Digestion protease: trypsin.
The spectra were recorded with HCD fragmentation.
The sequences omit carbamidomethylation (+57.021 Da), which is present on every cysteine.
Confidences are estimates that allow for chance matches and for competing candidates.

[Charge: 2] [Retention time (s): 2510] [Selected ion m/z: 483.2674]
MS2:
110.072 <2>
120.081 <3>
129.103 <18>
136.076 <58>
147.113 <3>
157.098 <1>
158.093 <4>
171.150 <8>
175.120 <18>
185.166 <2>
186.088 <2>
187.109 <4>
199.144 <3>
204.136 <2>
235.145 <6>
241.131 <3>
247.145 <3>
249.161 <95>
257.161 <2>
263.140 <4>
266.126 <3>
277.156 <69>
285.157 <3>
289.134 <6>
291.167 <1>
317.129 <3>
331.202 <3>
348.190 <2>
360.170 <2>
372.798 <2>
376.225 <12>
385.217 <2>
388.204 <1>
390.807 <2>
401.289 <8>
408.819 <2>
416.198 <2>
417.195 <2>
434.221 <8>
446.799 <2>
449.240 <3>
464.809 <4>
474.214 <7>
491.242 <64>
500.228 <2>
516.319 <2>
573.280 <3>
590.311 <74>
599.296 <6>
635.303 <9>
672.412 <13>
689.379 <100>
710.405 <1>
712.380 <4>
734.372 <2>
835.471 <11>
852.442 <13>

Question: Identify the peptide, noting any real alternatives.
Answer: IYVVGGAMR
Confidence: 0.99

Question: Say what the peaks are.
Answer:
mz,ion
129.103,int(VG-CO)
136.076,immonium Y
157.098,int(VG)
158.093,y1-NH3
171.150,int(VV-CO)
175.120,y1
186.088,int(GGA)
199.144,int(VV)
235.145,int(YV-CO)
249.161,a2
263.140,int(YV)
277.156,b2
285.157,int(VGGA)
289.134,y2-NH3
317.129,int(GGAM)
360.170,y3-NH3
376.225,b3
417.195,y4-NH3
434.221,y4
474.214,y5-NH3
491.242,y5
573.280,y6-NH3
590.311,y6
689.379,y7
852.442,y8

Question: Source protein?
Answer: Kelch-like protein 6 (KLHL6, Q8WZ60), residues 518 to 526.

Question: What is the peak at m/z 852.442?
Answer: m/z 852.442 is due to y8, that is, the last 8 residues (YVVGGAMR), charge 1+.

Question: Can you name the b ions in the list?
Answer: b2 and b3.